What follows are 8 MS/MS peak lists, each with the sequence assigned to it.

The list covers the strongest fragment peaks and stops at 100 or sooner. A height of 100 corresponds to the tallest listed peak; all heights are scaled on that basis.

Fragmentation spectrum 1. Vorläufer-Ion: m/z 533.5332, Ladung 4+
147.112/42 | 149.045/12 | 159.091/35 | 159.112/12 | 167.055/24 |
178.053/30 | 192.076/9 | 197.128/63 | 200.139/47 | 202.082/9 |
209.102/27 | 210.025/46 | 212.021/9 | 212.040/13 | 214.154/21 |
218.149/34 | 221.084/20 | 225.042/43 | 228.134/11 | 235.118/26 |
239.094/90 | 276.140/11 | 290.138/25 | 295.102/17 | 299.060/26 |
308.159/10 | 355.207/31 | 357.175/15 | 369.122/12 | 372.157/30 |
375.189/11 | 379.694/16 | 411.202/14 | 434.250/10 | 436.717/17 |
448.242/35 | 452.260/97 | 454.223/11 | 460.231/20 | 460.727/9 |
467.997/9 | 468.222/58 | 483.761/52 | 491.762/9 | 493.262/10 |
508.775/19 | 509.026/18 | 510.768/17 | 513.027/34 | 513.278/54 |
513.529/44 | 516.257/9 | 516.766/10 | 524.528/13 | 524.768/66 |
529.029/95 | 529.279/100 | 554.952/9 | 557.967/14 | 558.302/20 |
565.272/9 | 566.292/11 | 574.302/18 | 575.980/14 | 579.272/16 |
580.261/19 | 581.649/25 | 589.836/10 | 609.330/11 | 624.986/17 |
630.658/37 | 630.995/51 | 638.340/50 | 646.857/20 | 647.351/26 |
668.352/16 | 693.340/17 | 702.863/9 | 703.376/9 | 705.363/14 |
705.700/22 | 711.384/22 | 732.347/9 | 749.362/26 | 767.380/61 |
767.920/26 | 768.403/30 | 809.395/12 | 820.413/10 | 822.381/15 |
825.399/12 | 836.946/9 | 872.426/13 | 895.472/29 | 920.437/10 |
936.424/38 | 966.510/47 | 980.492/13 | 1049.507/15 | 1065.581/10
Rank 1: QLM(ox)AHLENLVAKEWPHAK, 0.99
Assignments:
mz,ion
147.112,y1
159.091,Imm-W
200.139,y2-18
209.102,internal AH
214.154,a2
218.149,y2
228.134,internal NL
235.118,internal PH
290.138,b5-18^2+
355.207,y3
357.175,internal LEN
372.157,b3-17
375.189,y6-18^2+
411.202,b7-18^2+
434.250,y4-18
448.242,y7^2+
452.260,y4
468.222,b8-18^2+
483.761,y8^2+
524.768,b9-18^2+
529.029,prec-18^4+
529.279,prec-17^4+
557.967,y14^3+
558.302,y14^3+ 13C
574.302,b10-18^2+
579.272,b5-18
581.649,y15^3+
589.836,y10^2+
630.658,y16^3+
630.995,y16^3+ 13C
638.340,y5
646.857,y11^2+
647.351,y11^2+ 13C
668.352,y17^3+
693.340,b6-17
702.863,y12-17^2+
703.376,y12-17^2+ 13C
711.384,y12^2+
749.362,y6-18
767.380,y6
767.920,y13^2+
822.381,b7-17
895.472,y7
936.424,b8-17
966.510,y8
1049.507,b9-17
1065.581,y9

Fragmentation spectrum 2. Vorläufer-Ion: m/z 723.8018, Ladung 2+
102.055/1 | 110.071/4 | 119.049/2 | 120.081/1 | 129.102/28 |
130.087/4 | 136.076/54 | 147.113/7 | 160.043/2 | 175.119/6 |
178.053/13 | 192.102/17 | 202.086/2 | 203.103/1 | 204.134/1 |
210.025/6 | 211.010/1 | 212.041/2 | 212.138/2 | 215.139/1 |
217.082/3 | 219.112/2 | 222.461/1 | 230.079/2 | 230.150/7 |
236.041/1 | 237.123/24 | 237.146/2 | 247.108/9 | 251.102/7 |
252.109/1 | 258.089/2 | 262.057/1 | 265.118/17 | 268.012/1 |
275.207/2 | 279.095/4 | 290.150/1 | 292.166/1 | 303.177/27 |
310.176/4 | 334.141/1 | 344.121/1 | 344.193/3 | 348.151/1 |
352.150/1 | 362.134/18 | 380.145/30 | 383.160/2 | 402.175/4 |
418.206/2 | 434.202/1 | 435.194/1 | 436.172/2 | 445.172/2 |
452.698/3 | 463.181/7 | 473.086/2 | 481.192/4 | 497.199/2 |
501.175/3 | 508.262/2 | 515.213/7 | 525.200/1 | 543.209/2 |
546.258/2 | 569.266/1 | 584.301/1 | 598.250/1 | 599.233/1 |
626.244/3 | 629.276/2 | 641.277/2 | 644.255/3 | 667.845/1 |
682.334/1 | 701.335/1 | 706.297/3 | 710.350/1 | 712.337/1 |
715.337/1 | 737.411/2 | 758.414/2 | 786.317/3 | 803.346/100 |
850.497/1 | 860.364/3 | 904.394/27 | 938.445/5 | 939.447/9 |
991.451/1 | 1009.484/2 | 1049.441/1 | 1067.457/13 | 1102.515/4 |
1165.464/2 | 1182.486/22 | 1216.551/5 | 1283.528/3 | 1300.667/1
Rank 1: YTDYTPC(cam)QDQR, 0.99
Assignments:
mz,ion
136.076,Imm-Y
175.119,y1
217.082,internal TD
237.123,a2
247.108,b2-18
251.102,internal DY-28
252.109,internal DY-28 13C
258.089,internal PC(cam)
265.118,b2
279.095,internal DY
303.177,y2
352.150,a3
362.134,b3-18
380.145,b3
402.175,y6^2+
418.206,y3
452.698,y7^2+
481.192,internal TDYT
501.175,internal PC(cam)QD
515.213,a4
525.200,b4-18
543.209,b4
546.258,y4
626.244,b5-18
644.255,b5
706.297,y5
786.317,y6-17
803.346,y6
904.394,y7
1049.441,y8-18
1067.457,y8
1165.464,y9-17
1182.486,y9
1283.528,y10

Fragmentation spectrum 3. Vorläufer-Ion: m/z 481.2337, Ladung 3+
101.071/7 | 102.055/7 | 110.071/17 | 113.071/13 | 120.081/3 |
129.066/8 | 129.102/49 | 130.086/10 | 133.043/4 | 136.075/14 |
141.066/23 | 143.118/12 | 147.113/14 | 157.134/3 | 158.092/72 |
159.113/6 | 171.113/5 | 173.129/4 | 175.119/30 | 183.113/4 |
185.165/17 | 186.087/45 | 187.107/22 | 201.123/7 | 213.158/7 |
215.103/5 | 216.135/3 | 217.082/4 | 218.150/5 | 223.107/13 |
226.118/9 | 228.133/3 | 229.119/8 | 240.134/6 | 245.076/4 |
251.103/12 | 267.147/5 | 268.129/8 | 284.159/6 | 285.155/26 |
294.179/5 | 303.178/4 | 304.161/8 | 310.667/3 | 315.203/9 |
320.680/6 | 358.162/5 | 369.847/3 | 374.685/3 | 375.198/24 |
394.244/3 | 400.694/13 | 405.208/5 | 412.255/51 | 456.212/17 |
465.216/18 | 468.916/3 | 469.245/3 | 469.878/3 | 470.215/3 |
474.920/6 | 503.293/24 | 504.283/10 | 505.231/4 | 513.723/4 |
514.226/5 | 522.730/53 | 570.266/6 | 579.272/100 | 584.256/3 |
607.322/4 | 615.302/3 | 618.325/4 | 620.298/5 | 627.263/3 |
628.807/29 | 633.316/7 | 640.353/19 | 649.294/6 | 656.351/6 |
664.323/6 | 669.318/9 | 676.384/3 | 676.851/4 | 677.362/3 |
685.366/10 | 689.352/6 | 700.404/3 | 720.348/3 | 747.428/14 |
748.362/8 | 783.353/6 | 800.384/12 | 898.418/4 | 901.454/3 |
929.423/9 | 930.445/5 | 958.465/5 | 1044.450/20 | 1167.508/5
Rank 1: NAVLDEC(cam)HKAER, 0.99
Assignments:
mz,ion
102.055,Imm-E
110.071,Imm-H
133.043,Imm-C(cam)
143.118,internal AV-28
158.092,a2
171.113,internal AV
175.119,y1
185.165,internal VL-28
186.087,b2
201.123,internal LD-28
213.158,internal VL
217.082,internal DE-28
229.119,internal LD
245.076,internal DE
267.147,b3-18
268.129,b3-17
285.155,b3
304.161,y2
320.680,y5^2+
358.162,internal LDE
375.198,y3
400.694,y6^2+
456.212,y7-18^2+
465.216,y7^2+
503.293,y4
513.723,y8-18^2+
514.226,y8-18^2+ 13C
522.730,y8^2+
570.266,y9-18^2+
579.272,y9^2+
620.298,y10-17^2+
628.807,y10^2+
640.353,y5
664.323,y11^2+
783.353,y6-17
800.384,y6
929.423,y7
1044.450,y8

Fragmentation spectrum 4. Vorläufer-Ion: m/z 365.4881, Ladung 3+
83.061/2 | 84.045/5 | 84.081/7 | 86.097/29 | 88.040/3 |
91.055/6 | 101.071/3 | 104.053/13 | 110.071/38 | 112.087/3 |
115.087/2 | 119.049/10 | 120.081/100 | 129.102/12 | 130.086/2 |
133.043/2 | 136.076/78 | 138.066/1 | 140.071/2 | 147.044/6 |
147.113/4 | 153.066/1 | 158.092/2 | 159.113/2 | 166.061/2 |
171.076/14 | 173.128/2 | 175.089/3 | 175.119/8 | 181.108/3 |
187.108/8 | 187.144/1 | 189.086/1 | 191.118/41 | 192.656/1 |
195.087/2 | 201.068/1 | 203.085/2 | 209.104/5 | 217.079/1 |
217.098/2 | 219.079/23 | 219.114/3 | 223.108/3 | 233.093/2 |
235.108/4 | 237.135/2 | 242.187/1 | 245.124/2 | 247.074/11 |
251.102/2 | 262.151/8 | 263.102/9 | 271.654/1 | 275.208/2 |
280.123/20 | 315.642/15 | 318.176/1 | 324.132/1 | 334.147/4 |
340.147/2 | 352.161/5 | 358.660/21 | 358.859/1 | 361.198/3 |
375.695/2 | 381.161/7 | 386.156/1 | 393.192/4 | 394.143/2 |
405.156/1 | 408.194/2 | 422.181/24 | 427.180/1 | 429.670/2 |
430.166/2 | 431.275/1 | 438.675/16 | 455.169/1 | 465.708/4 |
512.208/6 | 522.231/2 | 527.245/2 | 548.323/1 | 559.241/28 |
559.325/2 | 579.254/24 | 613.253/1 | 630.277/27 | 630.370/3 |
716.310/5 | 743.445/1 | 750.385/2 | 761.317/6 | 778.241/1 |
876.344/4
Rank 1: AFDMAHC(cam)SR, 0.99
Assignments:
mz,ion
88.040,Imm-D
104.053,Imm-M
110.071,Imm-H
112.087,Imm-R-17
120.081,Imm-F
133.043,Imm-C(cam)
158.092,y1-17
175.089,internal MA-28
175.119,y1
181.108,internal AH-28
191.118,a2
203.085,internal MA
209.104,internal AH
219.079,internal DM-28
219.114,b2
235.108,internal FD-28
245.124,y2-17
247.074,internal DM
262.151,y2
263.102,internal FD
280.123,y4^2+
315.642,y5^2+
340.147,internal MAH
381.161,y6^2+
394.143,internal FDM
405.156,y3-17
422.181,y3
429.670,y7-18^2+
430.166,y7-17^2+
438.675,y7^2+
455.169,internal DMAH
512.208,y8^2+
559.241,y4
613.253,y5-17
630.277,y5
761.317,y6
876.344,y7

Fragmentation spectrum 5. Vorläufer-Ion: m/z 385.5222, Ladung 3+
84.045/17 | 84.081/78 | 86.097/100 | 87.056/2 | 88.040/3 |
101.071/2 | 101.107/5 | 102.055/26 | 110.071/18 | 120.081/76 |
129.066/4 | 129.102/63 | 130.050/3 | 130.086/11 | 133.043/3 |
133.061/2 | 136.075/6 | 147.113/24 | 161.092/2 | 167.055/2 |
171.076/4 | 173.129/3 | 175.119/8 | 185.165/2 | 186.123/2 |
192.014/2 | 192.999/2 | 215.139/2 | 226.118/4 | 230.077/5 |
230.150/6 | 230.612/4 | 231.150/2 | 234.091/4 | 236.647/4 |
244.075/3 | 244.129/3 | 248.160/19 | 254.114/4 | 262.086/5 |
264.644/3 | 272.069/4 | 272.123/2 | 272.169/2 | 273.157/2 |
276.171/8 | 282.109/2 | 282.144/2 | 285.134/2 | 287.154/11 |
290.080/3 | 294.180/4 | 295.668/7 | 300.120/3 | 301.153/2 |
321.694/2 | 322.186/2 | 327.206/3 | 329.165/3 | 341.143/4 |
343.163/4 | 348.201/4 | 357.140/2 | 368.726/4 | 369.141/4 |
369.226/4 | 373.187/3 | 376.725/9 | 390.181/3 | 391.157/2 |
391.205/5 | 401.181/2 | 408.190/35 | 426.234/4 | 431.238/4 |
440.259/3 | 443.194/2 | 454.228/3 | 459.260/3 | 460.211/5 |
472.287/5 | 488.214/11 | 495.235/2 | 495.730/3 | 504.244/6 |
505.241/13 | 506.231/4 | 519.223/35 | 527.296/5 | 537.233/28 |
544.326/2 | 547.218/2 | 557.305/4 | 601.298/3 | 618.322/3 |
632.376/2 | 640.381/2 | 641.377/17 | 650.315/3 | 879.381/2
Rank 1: FKDNLEC(cam)TK, 0.99
Assignments:
mz,ion
84.045,Imm-E-18
84.081,Imm-K-17
86.097,Imm-L/I
87.056,Imm-N
88.040,Imm-D
101.107,Imm-K
102.055,Imm-E
120.081,Imm-F
129.102,y1-18
130.086,y1-17
133.043,Imm-C(cam)
147.113,y1
230.077,internal DN
230.150,y2-18
231.150,y2-18 13C
234.091,internal C(cam)T-28
244.075,internal C(cam)T-18
244.129,internal KD
248.160,y2
262.086,internal C(cam)T
272.069,internal EC(cam)-18
276.171,b2
290.080,internal EC(cam)
301.153,b5-17^2+
343.163,internal DNL
373.187,b3-18
390.181,y3-18
408.190,y3
488.214,b4-17
495.235,y8-18^2+
504.244,y8^2+
505.241,b4
519.223,y4-18
537.233,y4
601.298,b5-17
618.322,b5
650.315,y5
879.381,y7

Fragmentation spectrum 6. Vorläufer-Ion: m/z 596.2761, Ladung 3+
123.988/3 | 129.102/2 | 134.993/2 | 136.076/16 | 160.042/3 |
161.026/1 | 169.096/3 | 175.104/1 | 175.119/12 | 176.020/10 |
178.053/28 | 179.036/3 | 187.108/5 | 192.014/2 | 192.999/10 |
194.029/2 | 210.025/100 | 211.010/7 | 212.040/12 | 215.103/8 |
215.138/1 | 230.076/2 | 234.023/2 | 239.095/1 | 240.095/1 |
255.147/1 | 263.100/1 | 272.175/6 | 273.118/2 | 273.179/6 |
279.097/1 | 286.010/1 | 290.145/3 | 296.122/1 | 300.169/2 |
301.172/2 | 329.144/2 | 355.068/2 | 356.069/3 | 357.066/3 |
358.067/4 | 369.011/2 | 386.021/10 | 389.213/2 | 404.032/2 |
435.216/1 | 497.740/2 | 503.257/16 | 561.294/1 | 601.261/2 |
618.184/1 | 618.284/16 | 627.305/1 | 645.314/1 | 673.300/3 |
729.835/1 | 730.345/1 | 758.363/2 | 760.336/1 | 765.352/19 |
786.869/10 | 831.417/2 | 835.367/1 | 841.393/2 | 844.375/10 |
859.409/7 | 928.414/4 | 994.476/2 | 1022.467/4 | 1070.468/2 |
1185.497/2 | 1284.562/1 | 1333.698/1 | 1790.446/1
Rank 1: VDNIRC(cam)TYFDNVDR, 0.99
Assignments:
mz,ion
136.076,Imm-Y
175.119,y1
187.108,a2
215.103,b2
273.118,y2-17
290.145,y2
329.144,b3
389.213,y3
503.257,y4
601.261,y5-17
618.284,y5
673.300,y10^2+
729.835,y11^2+
730.345,y11^2+ 13C
758.363,b6
765.352,y6
786.869,y12^2+
831.417,a7
835.367,y13-18^2+
841.393,b7-18
844.375,y13^2+
859.409,b7
928.414,y7
994.476,a8
1022.467,b8
1284.562,b10

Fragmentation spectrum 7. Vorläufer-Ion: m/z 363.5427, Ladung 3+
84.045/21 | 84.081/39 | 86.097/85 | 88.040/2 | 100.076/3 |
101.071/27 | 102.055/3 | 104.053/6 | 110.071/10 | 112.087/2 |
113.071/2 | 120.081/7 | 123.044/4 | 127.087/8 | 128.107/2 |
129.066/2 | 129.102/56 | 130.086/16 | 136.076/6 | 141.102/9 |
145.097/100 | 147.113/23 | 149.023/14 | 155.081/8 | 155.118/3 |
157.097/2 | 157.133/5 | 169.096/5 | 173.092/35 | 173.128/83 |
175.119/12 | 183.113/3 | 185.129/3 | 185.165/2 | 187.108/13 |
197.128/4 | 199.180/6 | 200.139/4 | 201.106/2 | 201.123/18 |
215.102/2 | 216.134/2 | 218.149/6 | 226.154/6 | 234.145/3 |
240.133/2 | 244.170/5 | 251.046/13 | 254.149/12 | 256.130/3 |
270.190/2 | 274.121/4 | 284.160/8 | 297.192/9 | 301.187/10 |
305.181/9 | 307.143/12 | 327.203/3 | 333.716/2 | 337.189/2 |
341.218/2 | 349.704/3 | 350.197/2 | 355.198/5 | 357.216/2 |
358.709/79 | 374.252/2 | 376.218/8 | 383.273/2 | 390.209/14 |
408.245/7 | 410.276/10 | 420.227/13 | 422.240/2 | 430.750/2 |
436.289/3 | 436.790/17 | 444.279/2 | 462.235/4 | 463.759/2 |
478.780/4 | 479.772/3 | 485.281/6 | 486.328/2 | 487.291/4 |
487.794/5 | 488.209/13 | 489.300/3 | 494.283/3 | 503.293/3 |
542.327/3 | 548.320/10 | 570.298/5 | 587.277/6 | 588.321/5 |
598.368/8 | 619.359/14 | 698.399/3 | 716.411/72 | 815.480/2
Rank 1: TATVPAKLC(cam)K, 0.99
Assignments:
mz,ion
84.081,Imm-K-17
86.097,Imm-L/I
129.102,y1-18
130.086,y1-17
141.102,internal PA-28
145.097,a2
147.113,y1
155.081,b2-18
169.096,internal PA
173.092,b2
173.128,internal TV-28
183.113,internal TV-18
197.128,internal VP
200.139,internal AK
201.123,internal TV
256.130,b3-18
274.121,internal LC(cam)
297.192,internal PAK
307.143,y2
350.197,y6-17^2+
355.198,b4-18
358.709,y6^2+
408.245,y7^2+
410.276,internal PAKL
420.227,y3
485.281,y9-18^2+
494.283,y9^2+
548.320,y4
570.298,internal PAKLC(cam)
619.359,y5
716.411,y6
815.480,y7

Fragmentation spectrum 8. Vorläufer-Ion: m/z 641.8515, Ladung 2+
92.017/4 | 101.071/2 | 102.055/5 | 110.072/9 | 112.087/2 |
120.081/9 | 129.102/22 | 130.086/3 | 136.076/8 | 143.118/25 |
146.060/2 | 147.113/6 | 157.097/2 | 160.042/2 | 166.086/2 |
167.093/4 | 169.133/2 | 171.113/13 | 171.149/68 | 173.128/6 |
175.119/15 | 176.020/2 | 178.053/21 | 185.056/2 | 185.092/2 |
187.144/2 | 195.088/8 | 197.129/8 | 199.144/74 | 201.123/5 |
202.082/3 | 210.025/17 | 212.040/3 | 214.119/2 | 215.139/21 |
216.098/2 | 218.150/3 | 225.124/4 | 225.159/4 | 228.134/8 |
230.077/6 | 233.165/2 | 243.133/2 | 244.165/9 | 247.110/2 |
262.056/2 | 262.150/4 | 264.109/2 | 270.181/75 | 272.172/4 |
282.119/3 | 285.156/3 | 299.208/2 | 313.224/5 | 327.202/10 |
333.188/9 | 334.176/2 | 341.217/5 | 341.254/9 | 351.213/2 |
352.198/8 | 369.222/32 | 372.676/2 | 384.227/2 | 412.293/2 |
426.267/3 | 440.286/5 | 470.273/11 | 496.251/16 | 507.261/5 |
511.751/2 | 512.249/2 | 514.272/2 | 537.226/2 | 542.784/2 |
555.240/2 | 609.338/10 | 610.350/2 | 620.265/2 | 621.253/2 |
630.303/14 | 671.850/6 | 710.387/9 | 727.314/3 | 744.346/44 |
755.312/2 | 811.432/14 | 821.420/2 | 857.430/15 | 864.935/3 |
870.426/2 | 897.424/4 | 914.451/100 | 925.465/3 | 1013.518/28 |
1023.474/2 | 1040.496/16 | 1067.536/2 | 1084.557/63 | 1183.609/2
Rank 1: VVAVGINC(cam)TPPR, 0.99
Assignments:
mz,ion
112.087,Imm-R-17
129.102,internal VG-28
143.118,internal VA-28
157.097,internal VG
171.113,internal VA
171.149,a2
175.119,y1
199.144,b2
228.134,internal IN
270.181,b3
272.172,y2
285.156,internal GIN
327.202,internal VAVG
341.217,internal AVGI
351.213,y3-18
352.198,y3-17
369.222,y3
372.676,y6^2+
384.227,internal VGIN
426.267,b5
470.273,y4
507.261,y9^2+
542.784,y10^2+
630.303,y5
727.314,y6-17
744.346,y6
857.430,y7
1013.518,y9
1067.536,y10-17
1084.557,y10

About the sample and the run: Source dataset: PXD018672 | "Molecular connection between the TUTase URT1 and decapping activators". Derived from Arabidopsis thaliana. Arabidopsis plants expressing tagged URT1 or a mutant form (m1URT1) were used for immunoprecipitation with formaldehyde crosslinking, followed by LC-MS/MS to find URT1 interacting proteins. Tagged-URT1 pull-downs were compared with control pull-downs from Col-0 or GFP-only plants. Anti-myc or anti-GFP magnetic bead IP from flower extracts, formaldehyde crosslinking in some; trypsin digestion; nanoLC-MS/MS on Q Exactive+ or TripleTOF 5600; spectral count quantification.